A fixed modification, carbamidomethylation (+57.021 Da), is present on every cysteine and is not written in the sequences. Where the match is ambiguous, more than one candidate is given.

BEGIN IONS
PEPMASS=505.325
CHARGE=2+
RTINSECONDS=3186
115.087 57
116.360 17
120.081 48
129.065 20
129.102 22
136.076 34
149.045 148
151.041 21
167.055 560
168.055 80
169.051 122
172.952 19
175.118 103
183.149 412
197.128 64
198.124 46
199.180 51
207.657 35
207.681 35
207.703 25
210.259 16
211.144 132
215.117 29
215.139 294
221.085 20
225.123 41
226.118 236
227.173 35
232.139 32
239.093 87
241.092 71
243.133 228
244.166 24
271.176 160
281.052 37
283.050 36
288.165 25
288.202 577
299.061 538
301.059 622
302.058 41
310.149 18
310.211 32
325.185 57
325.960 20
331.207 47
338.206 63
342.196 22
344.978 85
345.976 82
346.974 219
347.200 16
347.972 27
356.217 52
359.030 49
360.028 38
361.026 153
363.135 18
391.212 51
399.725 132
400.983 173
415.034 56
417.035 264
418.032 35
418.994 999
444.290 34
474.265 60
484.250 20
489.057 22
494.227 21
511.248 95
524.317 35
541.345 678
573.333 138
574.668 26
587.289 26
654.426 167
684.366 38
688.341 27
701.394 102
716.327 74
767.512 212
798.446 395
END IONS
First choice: EILLPLVGR (prob. 0.50); EIILPLVGR (prob. 0.50)
Measured neutral mass: 1008.635 Da
Assignments, taking the likeliest candidate: 175.118 [y1] | 215.139 [a2] | 225.123 [b2-H2O] | 232.139 [y2] | 243.133 [b2] | 271.176 [y5^2] | 310.211 [internal-PLV] | 331.207 [y3] | 338.206 [b3-H2O] | 356.217 [b3] | 444.290 [y4] | 524.317 [y5-NH3] | 541.345 [y5] | 654.426 [y6] | 767.512 [y7]

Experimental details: Proteins were cut into peptides with trypsin. Run on Q Exactive, fragmented with HCD.